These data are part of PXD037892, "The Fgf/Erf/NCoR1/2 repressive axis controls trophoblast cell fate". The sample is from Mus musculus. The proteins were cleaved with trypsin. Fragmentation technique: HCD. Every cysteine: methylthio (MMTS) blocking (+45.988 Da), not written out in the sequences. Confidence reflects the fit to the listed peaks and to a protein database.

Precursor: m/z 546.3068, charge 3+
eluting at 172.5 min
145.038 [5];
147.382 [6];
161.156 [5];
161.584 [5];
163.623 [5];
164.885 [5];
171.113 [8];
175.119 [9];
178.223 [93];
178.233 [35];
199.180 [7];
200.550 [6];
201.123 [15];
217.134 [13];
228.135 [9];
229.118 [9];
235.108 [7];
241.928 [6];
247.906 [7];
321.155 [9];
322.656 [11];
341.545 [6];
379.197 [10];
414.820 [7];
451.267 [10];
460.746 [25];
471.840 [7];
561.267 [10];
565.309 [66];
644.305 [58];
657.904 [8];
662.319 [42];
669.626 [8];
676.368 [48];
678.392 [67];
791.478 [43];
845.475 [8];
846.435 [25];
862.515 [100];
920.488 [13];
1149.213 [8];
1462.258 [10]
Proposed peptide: PTFSQTIALLNIYR
Estimated confidence: 0.99
PTMs: none
Formula: C76H121N19O21
Bond coverage: 8 of 13
Source protein: Splicing factor U2AF 35 kDa subunit (U2af1, Q9D883)
Precursor neutral mass: 1635.899 Da
Residues whose order the peaks leave open: P1-Q5, I12-Y13
Marked peaks:
862.515: y7
678.392: y5
565.309: y4
644.305: b6-H2O
791.478: y6
662.319: b6
846.435: b8
561.267: b5
451.267: y3
321.155: y2-NH3
175.119: y1
228.135: LN internal
171.113: a2
235.108: FS internal